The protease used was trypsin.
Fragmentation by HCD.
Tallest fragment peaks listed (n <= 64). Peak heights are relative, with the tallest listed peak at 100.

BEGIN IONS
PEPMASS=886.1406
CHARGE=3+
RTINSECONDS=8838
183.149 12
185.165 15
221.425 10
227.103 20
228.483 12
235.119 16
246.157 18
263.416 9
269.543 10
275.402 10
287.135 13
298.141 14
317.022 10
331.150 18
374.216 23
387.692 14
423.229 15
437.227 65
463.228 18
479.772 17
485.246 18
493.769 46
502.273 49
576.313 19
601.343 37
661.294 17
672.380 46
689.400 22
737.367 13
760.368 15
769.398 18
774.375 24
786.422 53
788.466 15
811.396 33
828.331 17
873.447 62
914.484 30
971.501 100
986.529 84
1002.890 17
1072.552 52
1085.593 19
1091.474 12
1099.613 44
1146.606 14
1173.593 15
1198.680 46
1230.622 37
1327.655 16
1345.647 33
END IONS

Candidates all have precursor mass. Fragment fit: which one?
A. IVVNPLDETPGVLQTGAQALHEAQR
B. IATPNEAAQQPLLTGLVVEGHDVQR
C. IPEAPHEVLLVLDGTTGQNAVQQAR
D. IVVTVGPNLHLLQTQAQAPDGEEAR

The answer is C. Series b and y, matched ions: 1 for A, 1 for B, 20 for C and 1 for D.

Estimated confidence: firm
Identified fragments:
246.16 → y2
374.22 → y3
502.27 → y4
601.34 → y5
672.38 → y6
786.42 → y7
914.48 → y8
971.50 → y9
1072.55 → y10
1173.59 → y11
1230.62 → y12
1345.65 → y13
774.38 → b7
387.69 → b7++
873.45 → b8
437.23 → b8++
986.53 → b9
493.77 → b9++
1099.61 → b10
1198.68 → b11
485.25 → y4-NH3
769.40 → y7-NH3
183.15 → a2
227.10 → PE internal
235.12 → PH internal
287.14 → TGQ internal
298.14 → PEA internal
463.23 → PHEV internal
576.31 → PHEVL internal
661.29 → PEAPHE internal
689.40 → PHEVLL internal